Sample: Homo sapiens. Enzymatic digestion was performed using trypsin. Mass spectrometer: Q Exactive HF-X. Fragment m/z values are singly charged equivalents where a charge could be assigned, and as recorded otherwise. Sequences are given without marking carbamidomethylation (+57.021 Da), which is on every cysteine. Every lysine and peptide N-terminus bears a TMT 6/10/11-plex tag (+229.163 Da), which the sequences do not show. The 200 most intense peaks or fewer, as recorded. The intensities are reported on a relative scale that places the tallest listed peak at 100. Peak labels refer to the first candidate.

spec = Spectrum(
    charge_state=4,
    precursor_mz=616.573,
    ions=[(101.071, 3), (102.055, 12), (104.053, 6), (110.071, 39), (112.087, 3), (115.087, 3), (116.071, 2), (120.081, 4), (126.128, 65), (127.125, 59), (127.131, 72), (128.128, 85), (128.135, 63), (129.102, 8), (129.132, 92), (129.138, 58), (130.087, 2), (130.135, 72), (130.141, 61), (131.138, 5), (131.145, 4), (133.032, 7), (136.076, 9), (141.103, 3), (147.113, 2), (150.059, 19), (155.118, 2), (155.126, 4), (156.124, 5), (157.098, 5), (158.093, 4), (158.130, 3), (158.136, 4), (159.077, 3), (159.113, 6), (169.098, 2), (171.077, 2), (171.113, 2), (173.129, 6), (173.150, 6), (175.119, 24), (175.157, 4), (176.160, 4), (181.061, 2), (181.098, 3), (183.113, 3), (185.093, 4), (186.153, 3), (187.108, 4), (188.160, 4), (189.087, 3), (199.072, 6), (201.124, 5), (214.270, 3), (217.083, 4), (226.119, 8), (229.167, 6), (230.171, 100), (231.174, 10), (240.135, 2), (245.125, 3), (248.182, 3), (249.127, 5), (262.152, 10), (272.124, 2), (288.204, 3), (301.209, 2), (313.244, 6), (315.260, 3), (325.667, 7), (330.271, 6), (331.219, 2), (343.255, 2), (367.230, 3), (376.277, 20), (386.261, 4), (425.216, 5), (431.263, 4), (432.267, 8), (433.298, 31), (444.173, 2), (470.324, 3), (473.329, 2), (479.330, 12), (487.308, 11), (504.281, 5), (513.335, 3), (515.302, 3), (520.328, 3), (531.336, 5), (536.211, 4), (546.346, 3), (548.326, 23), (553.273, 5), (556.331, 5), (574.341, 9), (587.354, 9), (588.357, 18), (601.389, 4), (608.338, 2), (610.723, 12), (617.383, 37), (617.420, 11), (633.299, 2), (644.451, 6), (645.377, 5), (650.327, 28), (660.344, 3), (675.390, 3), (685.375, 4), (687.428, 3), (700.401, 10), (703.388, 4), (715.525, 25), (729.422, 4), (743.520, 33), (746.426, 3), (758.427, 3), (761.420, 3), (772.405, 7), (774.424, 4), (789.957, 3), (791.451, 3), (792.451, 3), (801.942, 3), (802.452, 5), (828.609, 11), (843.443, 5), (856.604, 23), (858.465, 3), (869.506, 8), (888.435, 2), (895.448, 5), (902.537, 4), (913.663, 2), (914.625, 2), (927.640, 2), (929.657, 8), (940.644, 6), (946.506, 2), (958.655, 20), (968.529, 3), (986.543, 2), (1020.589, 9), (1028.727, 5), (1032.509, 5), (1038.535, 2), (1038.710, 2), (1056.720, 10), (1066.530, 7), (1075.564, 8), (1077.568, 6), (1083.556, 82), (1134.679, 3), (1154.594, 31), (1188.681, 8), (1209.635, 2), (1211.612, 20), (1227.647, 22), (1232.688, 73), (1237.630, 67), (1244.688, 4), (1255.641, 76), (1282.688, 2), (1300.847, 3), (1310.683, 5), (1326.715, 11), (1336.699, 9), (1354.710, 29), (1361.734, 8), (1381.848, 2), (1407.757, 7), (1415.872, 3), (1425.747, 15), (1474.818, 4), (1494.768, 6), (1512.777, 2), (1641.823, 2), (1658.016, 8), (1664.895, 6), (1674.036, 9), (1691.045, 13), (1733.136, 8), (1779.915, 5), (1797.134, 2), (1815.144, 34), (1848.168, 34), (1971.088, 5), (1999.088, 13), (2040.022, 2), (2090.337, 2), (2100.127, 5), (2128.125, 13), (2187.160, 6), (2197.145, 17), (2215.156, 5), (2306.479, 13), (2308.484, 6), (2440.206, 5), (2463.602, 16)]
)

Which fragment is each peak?
m/z 102.055: E immonium
m/z 104.053: M immonium
m/z 110.071: H immonium
m/z 112.087: R-NH3 immonium
m/z 126.128: reporter ion
m/z 127.125: reporter ion
m/z 127.131: reporter ion
m/z 128.128: reporter ion
m/z 128.135: reporter ion
m/z 129.132: reporter ion
m/z 129.138: reporter ion
m/z 130.135: reporter ion
m/z 130.141: reporter ion
m/z 131.138: reporter ion
m/z 131.145: reporter ion
m/z 136.076: Y immonium
m/z 150.059: y(1)
m/z 226.119: GPA internal
m/z 230.171: tag ion
m/z 231.174: tag ion isotope
m/z 249.127: y(2)
m/z 367.230: b(1)
m/z 556.331: SEK-H2O internal
m/z 574.341: SEK internal
m/z 645.377: ASEK internal
m/z 703.388: SEKE internal
m/z 968.529: b(7)
m/z 1038.535: y(7)
m/z 1066.530: b(8)-NH3
m/z 1083.556: b(8)
m/z 1154.594: b(9)
m/z 1227.647: a(10)
m/z 1237.630: b(10)-H2O
m/z 1255.641: b(10)
m/z 1326.715: a(11)
m/z 1336.699: b(11)-H2O
m/z 1354.710: b(11)
m/z 1425.747: b(12)
m/z 1494.768: b(13)-H2O
m/z 1512.777: b(13)
m/z 1641.823: b(14)
m/z 1971.088: a(15)
m/z 1999.088: b(15)
m/z 2100.127: a(16)
m/z 2128.125: b(16)
m/z 2187.160: a(17)
m/z 2197.145: b(17)-H2O
m/z 2215.156: b(17)

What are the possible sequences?
HYRGPAGDATVASEKESVM (prob. 99%)

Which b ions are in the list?
b1, b7, b8, b9, b10, b11, b12, b13, b14, b15, b16 and b17.

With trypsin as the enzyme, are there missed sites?
Uncut after R3 and K15; total 2.